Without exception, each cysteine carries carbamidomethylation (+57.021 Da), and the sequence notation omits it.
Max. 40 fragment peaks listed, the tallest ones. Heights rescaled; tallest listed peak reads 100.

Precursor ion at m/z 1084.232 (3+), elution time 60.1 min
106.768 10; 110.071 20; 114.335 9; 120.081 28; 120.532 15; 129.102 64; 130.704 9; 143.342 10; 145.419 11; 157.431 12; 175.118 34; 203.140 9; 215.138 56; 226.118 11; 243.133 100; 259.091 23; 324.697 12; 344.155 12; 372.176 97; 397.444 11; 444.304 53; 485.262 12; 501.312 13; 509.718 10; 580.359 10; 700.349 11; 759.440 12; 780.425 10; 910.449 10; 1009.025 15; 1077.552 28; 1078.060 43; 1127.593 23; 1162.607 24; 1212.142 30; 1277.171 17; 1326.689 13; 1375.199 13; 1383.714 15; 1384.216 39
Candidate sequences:
- IEELNTQVAVHSEQIQISK[+114.0317]TEVTDLRR (prob. 80%)
- something unlisted (prob. 20%)
Matched peaks:
106.768 10 (?); 110.071 20 (imm H); 114.335 9 (?); 120.081 28 (?); 120.532 15 (?); 129.102 64 (?); 130.704 9 (?); 143.342 10 (?); 145.419 11 (?); 157.431 12 (?); 175.118 34 (y1); 203.140 9 (?); 215.138 56 (a2); 226.118 11 (?); 243.133 100 (b2); 259.091 23 (internal-EE); 324.697 12 (?); 344.155 12 (internal-NTQ); 372.176 97 (b3); 397.444 11 (?); 444.304 53 (y3); 485.262 12 (b4); 501.312 13 (?); 509.718 10 (?); 580.359 10 (?); 700.349 11 (b6); 759.440 12 (y6); 780.425 10 (y12²⁺); 910.449 10 (b16²⁺); 1009.025 15 (y16²⁺); 1077.552 28 (y17²⁺); 1078.060 43 (y17²⁺ iso1); 1127.593 23 (?); 1162.607 24 (y19²⁺); 1212.142 30 (y20²⁺); 1277.171 17 (?); 1326.689 13 (y22²⁺); 1375.199 13 (y23-NH3²⁺); 1383.714 15 (y23²⁺); 1384.216 39 (y23²⁺ iso1)

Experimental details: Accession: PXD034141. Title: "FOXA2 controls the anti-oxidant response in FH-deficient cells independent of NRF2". The sample comes from Mus musculus. Digestion enzyme: trypsin. Mass spectrometer: Q Exactive HF. Fragmentation method: HCD.